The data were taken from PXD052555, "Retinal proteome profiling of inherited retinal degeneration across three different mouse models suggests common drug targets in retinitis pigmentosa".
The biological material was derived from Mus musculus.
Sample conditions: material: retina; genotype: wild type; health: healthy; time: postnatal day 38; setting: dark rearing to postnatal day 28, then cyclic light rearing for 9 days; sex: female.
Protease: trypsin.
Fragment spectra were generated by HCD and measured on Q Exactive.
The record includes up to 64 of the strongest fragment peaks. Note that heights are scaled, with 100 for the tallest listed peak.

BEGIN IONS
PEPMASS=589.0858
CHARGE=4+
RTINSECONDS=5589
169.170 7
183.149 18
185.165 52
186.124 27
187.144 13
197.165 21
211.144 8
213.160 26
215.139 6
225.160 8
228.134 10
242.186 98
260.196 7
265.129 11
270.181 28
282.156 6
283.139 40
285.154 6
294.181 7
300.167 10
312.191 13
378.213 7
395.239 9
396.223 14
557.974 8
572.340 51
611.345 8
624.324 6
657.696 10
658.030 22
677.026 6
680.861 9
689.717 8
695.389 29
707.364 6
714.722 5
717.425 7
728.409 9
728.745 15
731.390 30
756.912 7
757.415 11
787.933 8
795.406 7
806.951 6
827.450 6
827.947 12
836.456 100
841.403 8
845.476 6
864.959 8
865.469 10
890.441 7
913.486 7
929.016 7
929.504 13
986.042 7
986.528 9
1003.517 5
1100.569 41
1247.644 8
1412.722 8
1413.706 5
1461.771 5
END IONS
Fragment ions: y2 260.20, y5 572.34, y9 1100.57, y10 1247.64, y10²⁺ 624.32, y11²⁺ 680.86, y12 1461.77, y12²⁺ 731.39, y13²⁺ 787.93, y14²⁺ 836.46, y14³⁺ 557.97, y16²⁺ 929.02, y17²⁺ 986.04, y17³⁺ 657.70, y18³⁺ 695.39, y19³⁺ 728.41, b2 270.18, y14-H2O²⁺ 827.45, y14-NH3²⁺ 827.95, a2 242.19, internal PI-CO 183.15, internal VI-CO 185.17, internal GK 186.12, internal IT-CO 187.14, internal PI 211.14, internal VI 213.16, internal IT 215.14, internal IN 228.13, internal ING 285.15, internal PIT-H2O 294.18, internal NGK 300.17, internal PIT 312.19, y17³⁺ iso1 658.03, y19³⁺ iso1 728.75
Call: [Carbamidomethyl]-LVINGKPITIFQERDPTNIK, 80% or another sequence or form, 20%
Precursor neutral mass: 2352.314 Da